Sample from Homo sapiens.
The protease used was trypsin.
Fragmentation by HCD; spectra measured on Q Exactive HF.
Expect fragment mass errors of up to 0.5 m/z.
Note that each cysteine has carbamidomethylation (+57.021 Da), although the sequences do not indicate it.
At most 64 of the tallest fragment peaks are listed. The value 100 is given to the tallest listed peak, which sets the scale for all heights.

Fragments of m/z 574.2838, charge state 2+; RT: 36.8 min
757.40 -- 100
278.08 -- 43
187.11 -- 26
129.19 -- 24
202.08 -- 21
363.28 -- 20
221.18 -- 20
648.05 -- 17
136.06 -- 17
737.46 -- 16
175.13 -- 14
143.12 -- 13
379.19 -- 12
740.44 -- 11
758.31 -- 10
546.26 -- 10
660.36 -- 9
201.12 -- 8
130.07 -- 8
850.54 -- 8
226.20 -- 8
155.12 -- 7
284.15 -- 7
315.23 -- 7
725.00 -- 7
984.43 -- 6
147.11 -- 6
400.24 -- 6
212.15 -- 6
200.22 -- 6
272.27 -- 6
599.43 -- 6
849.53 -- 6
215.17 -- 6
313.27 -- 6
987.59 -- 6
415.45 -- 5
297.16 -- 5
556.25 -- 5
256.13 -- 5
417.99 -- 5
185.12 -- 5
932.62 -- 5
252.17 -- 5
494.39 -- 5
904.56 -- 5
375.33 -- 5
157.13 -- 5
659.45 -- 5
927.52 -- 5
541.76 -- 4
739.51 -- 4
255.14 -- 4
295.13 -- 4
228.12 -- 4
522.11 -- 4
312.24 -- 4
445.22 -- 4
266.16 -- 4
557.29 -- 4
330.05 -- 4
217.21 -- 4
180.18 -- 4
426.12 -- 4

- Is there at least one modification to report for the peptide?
  Modifications to report: none.

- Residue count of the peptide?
  It has 10 residues.

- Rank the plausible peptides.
  YGGIPNFSHR
ID confidence: 99%

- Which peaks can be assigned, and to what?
  157.13 (y1-H2O) | 175.13 (y1) | 221.18 (b2) | 278.08 (b3) | 295.13 (y2-NH3) | 312.24 (y2) | 363.28 (a4) | 379.19 (y6++) | 546.26 (y4) | 660.36 (y5) | 740.44 (y6-NH3) | 757.40 (y6) | 758.31 (y6 M+1) | 927.52 (y8) | 984.43 (y9)

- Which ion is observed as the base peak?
  The identity of the m/z 757.40 peak is y6: the last 6 residues (PNFSHR), charge 1+.

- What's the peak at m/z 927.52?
  The peak at m/z 927.52 belongs to y8, i.e. the last 8 residues (GIPNFSHR), charge 1+.

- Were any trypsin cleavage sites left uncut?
  No missed cleavages.